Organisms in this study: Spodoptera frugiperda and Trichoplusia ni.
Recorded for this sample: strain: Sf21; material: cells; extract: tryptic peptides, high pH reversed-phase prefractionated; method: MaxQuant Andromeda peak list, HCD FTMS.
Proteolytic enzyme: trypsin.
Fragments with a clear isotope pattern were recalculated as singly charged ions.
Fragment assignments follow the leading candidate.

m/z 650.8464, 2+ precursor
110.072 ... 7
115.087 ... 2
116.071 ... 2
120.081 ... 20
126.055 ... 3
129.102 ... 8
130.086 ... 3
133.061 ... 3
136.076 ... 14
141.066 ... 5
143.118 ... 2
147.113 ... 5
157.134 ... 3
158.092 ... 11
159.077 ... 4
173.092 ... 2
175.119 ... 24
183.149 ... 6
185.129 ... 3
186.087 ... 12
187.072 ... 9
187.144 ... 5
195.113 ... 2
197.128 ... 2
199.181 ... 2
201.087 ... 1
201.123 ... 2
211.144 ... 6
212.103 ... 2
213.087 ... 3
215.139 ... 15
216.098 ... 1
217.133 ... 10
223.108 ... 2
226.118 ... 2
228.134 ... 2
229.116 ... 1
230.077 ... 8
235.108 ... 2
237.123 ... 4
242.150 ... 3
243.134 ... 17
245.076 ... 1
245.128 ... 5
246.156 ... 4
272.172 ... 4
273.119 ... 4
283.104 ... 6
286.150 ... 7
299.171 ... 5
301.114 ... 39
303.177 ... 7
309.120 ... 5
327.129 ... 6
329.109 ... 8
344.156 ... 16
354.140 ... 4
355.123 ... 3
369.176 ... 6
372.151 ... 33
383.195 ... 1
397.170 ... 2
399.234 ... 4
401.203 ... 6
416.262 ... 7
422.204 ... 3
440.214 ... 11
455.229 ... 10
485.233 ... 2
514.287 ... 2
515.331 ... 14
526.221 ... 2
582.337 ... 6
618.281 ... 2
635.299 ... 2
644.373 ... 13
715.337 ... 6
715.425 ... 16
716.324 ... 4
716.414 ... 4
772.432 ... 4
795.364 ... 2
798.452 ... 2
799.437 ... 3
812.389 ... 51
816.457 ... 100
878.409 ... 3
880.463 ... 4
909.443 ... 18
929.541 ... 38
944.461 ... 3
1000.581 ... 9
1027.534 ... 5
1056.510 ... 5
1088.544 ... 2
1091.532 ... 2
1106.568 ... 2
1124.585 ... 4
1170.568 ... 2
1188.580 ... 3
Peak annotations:
175.119 → y_1
303.177 → y_2
416.262 → y_3
515.331 → y_4
644.373 → y_5
816.457 → y_7
929.541 → y_8
1000.581 → y_9
187.072 → b_2
301.114 → b_3
372.151 → b_4
485.233 → b_5
158.092 → y_1-NH3
286.150 → y_2-NH3
399.234 → y_3-NH3
798.452 → y_7-H2O
799.437 → y_7-NH3
283.104 → b_3-H2O
354.140 → b_4-H2O
355.123 → b_4-NH3
159.077 → a_2
273.119 → a_3
344.156 → a_4
157.134 → internal-AI-CO
173.092 → internal-TA
185.129 → internal-AI
186.087 → internal-NA
187.144 → internal-IT-CO
197.128 → internal-IT-H2O
201.087 → internal-AE
215.139 → internal-IT
230.077 → internal-DN
242.150 → internal-IQ
299.171 → internal-NAI
401.203 → internal-TAEV
Proposed sequence: ADNAITAEVIQR
Estimated probability: 0.99
Mods: none; Molecular formula: C54H93N17O20; Theoretical neutral mass: 1299.6783 Da; Matched intensity: 54%; Bonds covered: 9 of 11; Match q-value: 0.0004; Measured neutral mass: 1299.678 Da